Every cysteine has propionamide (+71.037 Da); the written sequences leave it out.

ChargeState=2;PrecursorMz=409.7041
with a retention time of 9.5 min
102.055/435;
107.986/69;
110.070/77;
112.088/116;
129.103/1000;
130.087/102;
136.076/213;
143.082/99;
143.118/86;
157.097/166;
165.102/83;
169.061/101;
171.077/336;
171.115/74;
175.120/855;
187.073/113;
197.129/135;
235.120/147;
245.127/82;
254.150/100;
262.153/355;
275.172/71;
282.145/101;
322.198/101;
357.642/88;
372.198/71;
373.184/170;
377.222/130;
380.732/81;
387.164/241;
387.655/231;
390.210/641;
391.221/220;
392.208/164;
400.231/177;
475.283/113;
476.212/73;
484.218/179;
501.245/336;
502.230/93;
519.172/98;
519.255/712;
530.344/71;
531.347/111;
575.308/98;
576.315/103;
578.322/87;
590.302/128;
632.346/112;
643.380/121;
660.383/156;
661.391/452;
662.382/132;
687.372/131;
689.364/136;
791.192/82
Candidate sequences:
#1 EGLEQSR	0.99
Elemental formula: C32H55N11O14; Calculated monoisotopic mass: 817.3930 Da; Mass error: +0.8 ppm; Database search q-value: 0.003; Source protein: Probable phosphoglycerate mutase (SAMN02745219_03139, A0A1M6LFJ9); Neutral mass: 817.394 Da; Residues the ladder does not order: none
Explained peaks: {"y(1)": 175.120, "y(2)": 262.153, "y(3)": 390.210, "y(4)": 519.255, "y(5)": 632.346, "y(6)": 689.364, "b(2)": 187.073, "y(2)-NH3": 245.127, "y(3)-H2O": 372.198, "y(3)-NH3": 373.184, "y(4)-H2O": 501.245, "y(4)-NH3": 502.230, "b(2)-H2O": 169.061, "b(3)-H2O": 282.145, "a(1)": 102.055, "internal-GL-CO": 143.118, "internal-GL": 171.115, "imm. R-NH3": 112.088}

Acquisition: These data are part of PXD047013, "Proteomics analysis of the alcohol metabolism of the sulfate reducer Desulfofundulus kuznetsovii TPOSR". Sample source (organism): Desulfofundulus sp. TPOSR. Recorded for this sample: strain: TPOSR (DSM 110707); genome: GCF_011393055.1; material: cells; treatment: lactate (20 mM) as electron donor; time: mid-exponential phase. Enzyme: trypsin. Fragment spectra were generated by HCD and measured on Orbitrap Exploris 480.